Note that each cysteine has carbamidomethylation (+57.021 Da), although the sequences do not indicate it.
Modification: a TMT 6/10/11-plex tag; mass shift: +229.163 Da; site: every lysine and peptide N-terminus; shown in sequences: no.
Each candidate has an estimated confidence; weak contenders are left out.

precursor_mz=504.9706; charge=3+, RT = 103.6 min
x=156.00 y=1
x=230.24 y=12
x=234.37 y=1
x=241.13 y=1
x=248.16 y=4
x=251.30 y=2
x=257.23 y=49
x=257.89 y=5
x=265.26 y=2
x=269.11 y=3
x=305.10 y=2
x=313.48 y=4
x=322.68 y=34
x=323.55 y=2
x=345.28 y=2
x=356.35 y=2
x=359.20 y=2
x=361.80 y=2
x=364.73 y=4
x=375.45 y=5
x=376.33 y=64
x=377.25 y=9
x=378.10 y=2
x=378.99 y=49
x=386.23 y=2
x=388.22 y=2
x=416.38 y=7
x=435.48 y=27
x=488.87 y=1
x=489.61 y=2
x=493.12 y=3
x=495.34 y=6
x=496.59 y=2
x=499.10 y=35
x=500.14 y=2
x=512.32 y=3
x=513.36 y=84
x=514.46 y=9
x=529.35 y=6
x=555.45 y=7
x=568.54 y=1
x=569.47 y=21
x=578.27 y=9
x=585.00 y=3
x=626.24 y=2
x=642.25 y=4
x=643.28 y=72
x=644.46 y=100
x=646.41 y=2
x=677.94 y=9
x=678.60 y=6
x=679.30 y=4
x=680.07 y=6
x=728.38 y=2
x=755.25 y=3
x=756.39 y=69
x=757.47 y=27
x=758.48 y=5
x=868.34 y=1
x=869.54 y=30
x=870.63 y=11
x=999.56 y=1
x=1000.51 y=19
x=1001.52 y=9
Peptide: DALNILMHK [firm, 99%]
Modified residues: only the fixed ones | Molecular formula: C62[13C]8H119N15[15N]2O17S | Mass error: +0.0 ppm | Matched intensity: 81% | Bonds covered: 8 of 8 | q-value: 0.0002 | Taxon: Paratrimastix pyriformis | Precursor neutral mass: 1511.890 Da
Identified fragments: 257.23 -> y_2++ | 322.68 -> b_4++ or y_3++ | 345.28 -> b_1+ | 359.20 -> y_1-NH3+ | 376.33 -> y_1+ | 377.25 -> y_1+ 13C | 378.99 -> b_5++ | 416.38 -> b_2+ | 435.48 -> b_6++ | 493.12 -> y_6++ | 495.34 -> y_2-H2O+ | 499.10 -> prec-H2O+++ | 513.36 -> y_2+ | 514.46 -> y_2+ 13C | 529.35 -> b_3+ | 569.47 -> b_8++ | 585.00 -> y_8++ | 643.28 -> b_4+ | 644.46 -> y_3+ | 756.39 -> b_5+ | 869.54 -> b_6+ | 1000.51 -> b_7+ | 1001.52 -> b_7+ 13C

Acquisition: The biological source of the sample is Paratrimastix pyriformis. Conditions of this sample: material: cells; tmt channels: differential centrifugation subcellular fractions (LOPIT). Cleaved with trypsin. Run on Orbitrap Fusion, fragmented with CID. Fragment tolerance: 0.5 m/z.